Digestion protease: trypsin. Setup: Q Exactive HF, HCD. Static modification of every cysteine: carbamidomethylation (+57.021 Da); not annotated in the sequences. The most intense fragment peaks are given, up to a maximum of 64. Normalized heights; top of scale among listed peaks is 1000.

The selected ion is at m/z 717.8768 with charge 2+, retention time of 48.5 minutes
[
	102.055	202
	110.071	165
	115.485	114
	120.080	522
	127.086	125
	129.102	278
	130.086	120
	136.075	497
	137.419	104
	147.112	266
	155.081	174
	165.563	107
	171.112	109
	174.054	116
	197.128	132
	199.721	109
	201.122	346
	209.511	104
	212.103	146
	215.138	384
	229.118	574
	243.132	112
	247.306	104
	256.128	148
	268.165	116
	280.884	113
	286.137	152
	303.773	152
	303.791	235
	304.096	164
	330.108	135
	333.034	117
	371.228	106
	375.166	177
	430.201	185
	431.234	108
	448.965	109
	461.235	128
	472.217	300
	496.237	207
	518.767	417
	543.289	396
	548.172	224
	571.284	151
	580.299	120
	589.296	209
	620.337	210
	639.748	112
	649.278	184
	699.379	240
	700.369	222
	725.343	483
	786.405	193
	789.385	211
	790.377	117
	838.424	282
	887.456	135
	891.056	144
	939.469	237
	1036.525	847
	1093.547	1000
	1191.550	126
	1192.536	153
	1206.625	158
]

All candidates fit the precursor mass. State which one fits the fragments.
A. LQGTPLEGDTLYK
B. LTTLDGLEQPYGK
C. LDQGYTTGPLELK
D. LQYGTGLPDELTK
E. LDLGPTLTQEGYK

The peptide is LDLGPTLTQEGYK (E). Matched b and y ions stand at 1 for A, 2 for B, 3 for C, 1 for D and 10 for E.

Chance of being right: 99%
Assigned peaks: y10 (1093.547) | y9 (1036.525) | b2 (229.118) | imm. Y (136.075) | y6 (725.343) | y9++ (518.767) | a2 (201.122) | y7 (838.424) | y1-H2O (129.102) | y1 (147.112) | y8 (939.469) | y4 (496.237) | imm. E (102.055) | y11 (1206.625) | internal DLG (286.137) | internal GPT (256.128) | y8-H2O++ (461.235) | y1-NH3 (130.086) | internal LGP (268.165)